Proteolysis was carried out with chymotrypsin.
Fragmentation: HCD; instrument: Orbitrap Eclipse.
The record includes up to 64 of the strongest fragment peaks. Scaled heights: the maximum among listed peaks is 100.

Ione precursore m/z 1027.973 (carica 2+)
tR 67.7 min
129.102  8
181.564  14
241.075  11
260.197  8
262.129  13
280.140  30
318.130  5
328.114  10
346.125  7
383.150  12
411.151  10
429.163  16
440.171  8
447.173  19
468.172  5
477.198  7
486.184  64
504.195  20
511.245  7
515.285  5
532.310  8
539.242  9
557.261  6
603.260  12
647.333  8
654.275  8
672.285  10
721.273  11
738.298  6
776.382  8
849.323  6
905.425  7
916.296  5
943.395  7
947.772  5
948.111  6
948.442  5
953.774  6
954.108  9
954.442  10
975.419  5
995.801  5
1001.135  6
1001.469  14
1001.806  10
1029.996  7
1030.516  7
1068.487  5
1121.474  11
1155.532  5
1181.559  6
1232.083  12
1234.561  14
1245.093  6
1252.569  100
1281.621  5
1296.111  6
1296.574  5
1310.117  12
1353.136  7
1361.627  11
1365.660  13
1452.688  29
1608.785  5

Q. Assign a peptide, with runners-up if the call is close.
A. {"(ac)-STDTGVSLPSYEEDQGSKL": "confident, 99%"}

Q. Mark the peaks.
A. y11 = 1252.569 | b5-H2O = 486.184 | y13 = 1452.688 | b5 = 504.195 | b4 = 447.173 | b4-H2O = 429.163 | y11-H2O = 1234.561 | y12 = 1365.660 | b6 = 603.260 | internal PSYEED = 721.273 | b3-H2O = 328.114 | b7-H2O = 672.285 | y18-H2O^2 = 954.442 | y7 = 776.382 | y6 = 647.333 | y5 = 532.310 | y2 = 260.197 | b3 = 346.125 | internal PSYE = 477.198 | y8 = 905.425 | y9 = 1068.487 | y5-NH3 = 515.285 | y10 = 1155.532 | y15 = 1608.785 | a3 = 318.130

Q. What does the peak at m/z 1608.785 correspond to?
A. The signal at m/z 1608.785 corresponds to y15, namely the last 15 residues (GVSLPSYEEDQGSKL), charge 1+.

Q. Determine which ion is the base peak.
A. The peak at m/z 1252.569 comes from y11, that is, the last 11 residues (PSYEEDQGSKL), charge 1+.

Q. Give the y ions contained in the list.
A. y2, y5, y6, y7, y8, y9, y10, y11, y12, y13 and y15.

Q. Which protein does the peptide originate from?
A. HIG1 domain family member 1A, mitochondrial (HIGD1A, Q9Y241), residues 2 to 20.